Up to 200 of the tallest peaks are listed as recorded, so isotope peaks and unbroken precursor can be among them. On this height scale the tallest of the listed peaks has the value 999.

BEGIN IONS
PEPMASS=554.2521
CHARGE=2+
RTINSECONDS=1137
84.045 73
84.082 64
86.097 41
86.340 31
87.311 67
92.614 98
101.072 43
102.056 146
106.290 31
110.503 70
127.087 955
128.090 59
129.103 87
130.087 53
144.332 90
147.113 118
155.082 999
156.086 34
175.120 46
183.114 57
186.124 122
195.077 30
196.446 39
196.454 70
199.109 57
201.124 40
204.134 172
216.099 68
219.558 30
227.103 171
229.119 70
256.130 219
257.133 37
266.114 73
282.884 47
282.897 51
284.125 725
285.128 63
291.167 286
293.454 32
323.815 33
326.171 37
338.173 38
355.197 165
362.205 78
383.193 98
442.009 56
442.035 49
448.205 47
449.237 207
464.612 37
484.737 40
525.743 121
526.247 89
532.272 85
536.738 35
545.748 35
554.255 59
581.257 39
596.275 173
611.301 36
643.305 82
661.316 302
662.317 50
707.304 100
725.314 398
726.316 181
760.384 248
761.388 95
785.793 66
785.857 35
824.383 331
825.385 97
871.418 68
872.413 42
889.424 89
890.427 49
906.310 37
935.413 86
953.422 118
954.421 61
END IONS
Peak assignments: {"147.113": "y1 +K", "204.134": "y2 +G", "291.167": "y3 +S", "362.205": "y4 +A", "449.237": "y5 +S", "596.275": "y6 +M(ox)", "725.314": "y7 +E", "824.383": "y8 +V", "953.422": "y9 +E", "525.743": "y10^2 +P", "155.082": "b2 +GP", "284.125": "b3 +E", "383.193": "b4 +V", "129.103": "y1-H2O", "130.087": "y1-NH3", "186.124": "y2-H2O", "532.272": "y6-CH4SO", "661.316": "y7-CH4SO", "707.304": "y7-H2O", "760.384": "y8-CH4SO", "889.424": "y9-CH4SO", "935.413": "y9-H2O", "266.114": "b3-H2O", "127.087": "a2", "256.130": "a3", "355.197": "a4", "554.255": "prec^2", "199.109": "internal PE-CO", "201.124": "internal EV-CO", "216.099": "internal ASG", "227.103": "internal PE", "229.119": "internal EV", "326.171": "internal PEV", "84.045": "E-H2O immonium", "84.082": "K-NH3 immonium", "102.056": "E immonium", "128.090": "a2+i", "156.086": "b2+i", "257.133": "a3+i", "285.128": "b3+i", "526.247": "y10^2+i", "662.317": "y7-CH4SO+i", "726.316": "y7+i", "761.388": "y8-CH4SO+i", "825.385": "y8+i", "890.427": "y9-CH4SO+i", "954.421": "y9+i"}
Interpretation: GPEVEM(ox)SASGK
Reliability: 0.99
Next best: none close
Modified residues: oxidation on M6; Formula: C44H74N12O19S; Mass error: -1.6 ppm; Intensity explained: 83%; Bonds covered: 10 of 10; From protein: AHNAK nucleoprotein (AHNAK, A0A671VWS5); Protein positions: 6418-6428; Taxon: Sparus aurata

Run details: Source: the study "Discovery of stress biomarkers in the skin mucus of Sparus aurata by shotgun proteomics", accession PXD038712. The sample under study is from Sparus aurata. Experimental condition: material: skin mucus; treatment: hypoxia. Digestion enzyme: trypsin. The mass spectrometer was Q Exactive.